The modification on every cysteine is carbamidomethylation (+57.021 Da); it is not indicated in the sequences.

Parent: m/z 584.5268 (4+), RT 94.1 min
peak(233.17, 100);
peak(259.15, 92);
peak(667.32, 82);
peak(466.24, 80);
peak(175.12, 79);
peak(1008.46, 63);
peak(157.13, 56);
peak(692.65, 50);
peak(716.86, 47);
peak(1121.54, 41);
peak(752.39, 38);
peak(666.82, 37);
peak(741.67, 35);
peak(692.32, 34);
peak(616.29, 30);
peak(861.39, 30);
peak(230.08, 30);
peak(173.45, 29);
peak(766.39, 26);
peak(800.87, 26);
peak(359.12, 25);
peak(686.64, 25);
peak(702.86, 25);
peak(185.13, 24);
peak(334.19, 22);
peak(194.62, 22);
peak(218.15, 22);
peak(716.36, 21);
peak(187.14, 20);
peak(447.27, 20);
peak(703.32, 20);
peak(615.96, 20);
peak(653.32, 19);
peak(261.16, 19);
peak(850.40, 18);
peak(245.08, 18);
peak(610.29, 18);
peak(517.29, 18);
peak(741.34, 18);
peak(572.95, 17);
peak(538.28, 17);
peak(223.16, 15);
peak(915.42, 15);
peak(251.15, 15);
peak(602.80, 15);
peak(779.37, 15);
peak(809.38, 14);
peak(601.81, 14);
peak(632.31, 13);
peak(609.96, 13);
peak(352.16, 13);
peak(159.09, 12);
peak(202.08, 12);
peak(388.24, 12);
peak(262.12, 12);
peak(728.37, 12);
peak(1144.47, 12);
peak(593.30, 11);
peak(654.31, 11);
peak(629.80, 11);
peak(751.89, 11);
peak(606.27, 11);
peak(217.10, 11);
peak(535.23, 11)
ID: LFNDEVNWDRDWLDEGRR (prob. 0.99)
Intensity explained: 45%; Cleavages seen: 12 of 17; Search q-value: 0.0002; Neutral mass: 2334.078 Da; Residues whose order the peaks leave open: N7-D9, R10-D11, W12-L13, G16-R17
Peaks accounted for:
a(2) 233.17
y(4) 2+ 259.15
y(7) 2+ 466.24
y(1) 175.12
y(16) 3+ M+1 692.65
y(17) 3+ M+1 741.67
y(16) 3+ 692.32
y(14) 3+ M+1 616.29
y(12)-NH3 2+ 800.87
int(NDE) 359.12
y(3) 2+ 194.62
y(14) 3+ 615.96
b(2) 261.16
y(13)-NH3 2+ 850.40
y(4) 517.29
y(17) 3+ 741.34
y(13) 3+ 572.95
y(12) 2+ 809.38
y(9) 2+ 601.81
y(5) 632.31
imm(W) 159.09
y(3) 388.24
y(6)-NH3 728.37
y(9)-NH3 2+ 593.30
y(15) 3+ 654.31
Looks chimeric with: AIIPVHIFGTPANMDR (3+, m/z 584.65): b(2) 185.13, y(4) 535.23, y(5) 606.27, y(6) 703.32, y(8) 861.39, y(9) 1008.46, y(10) 1121.54

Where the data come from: The origin of the sample is Fusobacterium nucleatum subsp. nucleatum ATCC 23726. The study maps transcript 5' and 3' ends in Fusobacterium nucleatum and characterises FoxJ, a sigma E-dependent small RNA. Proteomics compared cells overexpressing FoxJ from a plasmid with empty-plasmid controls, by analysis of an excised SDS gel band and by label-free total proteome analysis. Experimental condition: strain: ATCC 23726; material: cells; genome: NZ_CP028109.1. Peptides were generated by digestion with trypsin. Spectra were acquired by HCD fragmentation; the instrument was Orbitrap Fusion.